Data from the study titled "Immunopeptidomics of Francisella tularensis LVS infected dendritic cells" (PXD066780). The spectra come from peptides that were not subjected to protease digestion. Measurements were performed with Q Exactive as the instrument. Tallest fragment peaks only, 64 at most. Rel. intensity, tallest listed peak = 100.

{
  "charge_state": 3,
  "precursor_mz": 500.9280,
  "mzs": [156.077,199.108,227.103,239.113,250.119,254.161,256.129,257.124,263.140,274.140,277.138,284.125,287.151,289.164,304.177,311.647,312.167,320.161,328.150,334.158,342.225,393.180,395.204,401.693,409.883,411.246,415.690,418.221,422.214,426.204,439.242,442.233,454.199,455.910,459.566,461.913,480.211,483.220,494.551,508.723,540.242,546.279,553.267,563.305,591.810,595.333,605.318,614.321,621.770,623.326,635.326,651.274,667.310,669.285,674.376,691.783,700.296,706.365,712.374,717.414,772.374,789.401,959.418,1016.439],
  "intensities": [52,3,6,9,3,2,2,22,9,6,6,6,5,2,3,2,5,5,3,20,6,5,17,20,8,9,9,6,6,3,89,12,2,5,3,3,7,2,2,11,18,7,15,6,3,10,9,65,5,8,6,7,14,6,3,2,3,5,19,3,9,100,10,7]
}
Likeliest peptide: FRNQKDPRANPSA
Chance of being right: 99%
Modified residues: none; Precursor error: +1.9 ppm; Cleavages seen: 7 of 12; Measured neutral mass: 1499.762 Da
Assigned peaks: 256.129 y3-H2O; 274.140 y3; 287.151 b2-NH3; 304.177 b2; 395.204 b6 2+; 418.221 b3; 439.242 int PRAN; 546.279 b4; 605.318 b10-H2O 2+; 614.321 b10 2+; 623.326 int PRANPS; 674.376 b5; 706.365 b12 2+; 712.374 y7; 772.374 b6-NH3; 789.401 b6